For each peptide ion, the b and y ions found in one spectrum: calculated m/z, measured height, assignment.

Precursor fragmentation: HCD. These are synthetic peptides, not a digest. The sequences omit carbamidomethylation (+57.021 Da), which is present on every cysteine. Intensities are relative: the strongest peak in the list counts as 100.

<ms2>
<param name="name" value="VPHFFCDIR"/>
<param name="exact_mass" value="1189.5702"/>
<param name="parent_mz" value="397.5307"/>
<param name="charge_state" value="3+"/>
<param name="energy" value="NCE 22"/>
<mz_array>175.12 197.13 241.13 282.13 288.20 314.67 334.19 355.67 394.68 403.23 429.20 452.19 481.26 497.73 546.26 563.26 628.32 710.33 788.35 857.40 903.38 994.46</mz_array>
<intensity_array>2 1 1 2 28 1 2 1 1 9 1 2 3 12 100 9 3 4 1 12 1 1</intensity_array>
<assignment>"y1+" "b2+" "b4++" "y4++" "y2+" "b5++" "b3+" "y5++" "b6++" "y3+" "y6++" "b7++" "b4+" "y7++" "y8++" "y4+" "b5+" "y5+" "b6+" "y6+" "b7+" "y7+"</assignment>
</ms2>

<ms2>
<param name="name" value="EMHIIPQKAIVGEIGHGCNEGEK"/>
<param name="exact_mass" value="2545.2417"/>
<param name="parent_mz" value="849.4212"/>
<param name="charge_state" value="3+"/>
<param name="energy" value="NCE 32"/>
<mz_array>147.11 333.18 398.15 465.69 489.27 511.23 524.78 624.32 849.43 930.37 961.97 987.39 1018.52 1075.06 1286.54 1385.61 1498.70</mz_array>
<intensity_array>2 3 20 2 2 16 3 12 100 4 24 9 9 3 9 6 2</intensity_array>
<assignment>"y1+" "y3+" "b3+" "y8++" "b8++" "b4+" "b9++" "b5+" "b7+" "y8+" "y18++" "y9+" "y19++" "y20++" "y12+" "y13+" "y14+"</assignment>
</ms2>

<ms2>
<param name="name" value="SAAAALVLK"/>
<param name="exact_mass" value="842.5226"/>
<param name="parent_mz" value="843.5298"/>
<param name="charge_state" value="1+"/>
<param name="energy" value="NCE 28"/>
<mz_array>147.11 159.08 230.11 260.20 301.15 359.27 372.19 472.35 485.27 543.39 584.34 614.42 685.46 697.42 756.50</mz_array>
<intensity_array>4 1 5 9 13 30 53 22 100 14 72 8 7 13 1</intensity_array>
<assignment>"y1+" "b2+" "b3+" "y2+" "b4+" "y3+" "b5+" "y4+" "b6+" "y5+" "b7+" "y6+" "y7+" "b8+" "y8+"</assignment>
</ms2>

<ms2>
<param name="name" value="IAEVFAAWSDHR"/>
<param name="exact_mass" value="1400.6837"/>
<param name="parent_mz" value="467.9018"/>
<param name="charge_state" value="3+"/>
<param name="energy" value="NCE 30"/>
<mz_array>175.12 185.13 257.62 312.18 314.17 350.66 386.18 421.70 427.20 495.23 514.24 544.77 609.29 644.81 700.32 771.35 842.39 989.46 1088.53</mz_array>
<intensity_array>44 44 2 100 17 8 17 13 10 36 57 13 10 20 80 80 77 57 10</intensity_array>
<assignment>"y1+" "b2+" "y4++" "y2+" "b3+" "y5++" "y6++" "y7++" "y3+" "y8++" "y4+" "y9++" "y10++" "y11++" "y5+" "y6+" "y7+" "y8+" "y9+"</assignment>
</ms2>

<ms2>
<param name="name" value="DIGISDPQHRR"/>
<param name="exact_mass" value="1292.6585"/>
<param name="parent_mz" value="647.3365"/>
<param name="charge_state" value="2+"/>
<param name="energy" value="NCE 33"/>
<mz_array>175.12 229.12 286.14 347.20 448.23 533.28 589.82 693.39</mz_array>
<intensity_array>10 3 7 100 2 2 25 10</intensity_array>
<assignment>"y1+" "b2+" "b3+" "y5++" "y7++" "y9++" "y10++" "y5+"</assignment>
</ms2>

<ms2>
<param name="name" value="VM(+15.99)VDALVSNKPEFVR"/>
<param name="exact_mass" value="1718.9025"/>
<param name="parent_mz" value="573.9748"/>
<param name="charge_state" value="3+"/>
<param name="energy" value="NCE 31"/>
<mz_array>175.12 247.11 324.18 346.18 388.23 421.26 445.25 488.76 538.30 550.30 594.84 630.36 645.33 647.35 687.87 737.41 775.45 810.92 889.49 976.52 1075.59</mz_array>
<intensity_array>14 38 4 8 3 4 4 11 19 4 11 24 10 66 40 100 8 20 10 36 11</intensity_array>
<assignment>"y1+" "b2+" "y5++" "b3+" "y6++" "y3+" "y7++" "y8++" "y9++" "y4+" "y10++" "y11++" "b6+" "y5+" "y12++" "y13++" "y6+" "y14++" "y7+" "y8+" "y9+"</assignment>
</ms2>